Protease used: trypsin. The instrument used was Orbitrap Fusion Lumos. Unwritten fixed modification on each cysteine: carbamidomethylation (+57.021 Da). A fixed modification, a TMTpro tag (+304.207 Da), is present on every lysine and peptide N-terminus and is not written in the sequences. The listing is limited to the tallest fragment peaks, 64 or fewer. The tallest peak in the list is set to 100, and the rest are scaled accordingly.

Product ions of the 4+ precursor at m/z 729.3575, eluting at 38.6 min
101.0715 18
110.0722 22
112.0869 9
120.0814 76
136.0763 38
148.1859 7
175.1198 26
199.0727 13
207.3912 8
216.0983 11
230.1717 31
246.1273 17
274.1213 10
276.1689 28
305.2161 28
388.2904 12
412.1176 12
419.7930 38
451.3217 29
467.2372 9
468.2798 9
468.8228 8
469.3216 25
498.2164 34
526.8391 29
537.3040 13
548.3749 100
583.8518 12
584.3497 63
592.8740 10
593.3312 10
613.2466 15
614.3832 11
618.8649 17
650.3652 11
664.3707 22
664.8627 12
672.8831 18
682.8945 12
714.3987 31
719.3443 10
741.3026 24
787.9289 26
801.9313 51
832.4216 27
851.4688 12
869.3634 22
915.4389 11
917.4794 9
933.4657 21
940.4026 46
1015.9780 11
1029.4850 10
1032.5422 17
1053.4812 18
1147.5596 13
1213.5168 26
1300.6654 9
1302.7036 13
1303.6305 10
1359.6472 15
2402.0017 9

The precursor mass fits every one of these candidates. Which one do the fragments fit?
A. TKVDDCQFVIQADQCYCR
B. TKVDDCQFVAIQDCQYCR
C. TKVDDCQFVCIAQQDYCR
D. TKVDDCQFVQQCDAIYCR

Which one? C, TKVDDCQFVCIAQQDYCR.

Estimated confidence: 90%
Peak identities: 175.1198 is y1, 498.2164 is y3, 613.2466 is y4, 741.3026 is y5, 869.3634 is y6, 940.4026 is y7, 1053.4812 is y8, 1213.5168 is y9, 419.7930 is b2^2, 469.3216 is b3^2, 526.8391 is b4^2, 584.3497 is b5^2, 664.3707 is b6^2, 801.9313 is b8^2, 851.4688 is b9^2, 246.1273 is int(CI-28), 274.1213 is int(CI), 101.0715 is immonium Q, 112.0869 is immonium R-17, 120.0814 is immonium F, 136.0763 is immonium Y, 305.2161 is cleaved tag